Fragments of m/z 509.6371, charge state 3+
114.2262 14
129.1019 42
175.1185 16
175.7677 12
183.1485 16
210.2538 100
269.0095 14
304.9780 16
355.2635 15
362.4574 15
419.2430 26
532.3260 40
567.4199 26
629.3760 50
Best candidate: KLIIVEDSPLLMR
Confidence: 99%
PTMs: none
Chemical formula: C69H123N17O19S
Matched intensity: 43%
Protein's organism: Bacillus subtilis
Measured neutral mass: 1525.889 Da
Matched peaks: y1 (175.12), y3 (419.24), y4 (532.33), y5 (629.38), b3 (355.26), b5 (567.42)

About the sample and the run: organism=Bacillus subtilis subsp. subtilis str. 168. The sample: strain: 168. Proteins were digested with trypsin. For these measurements the instrument was Q Exactive.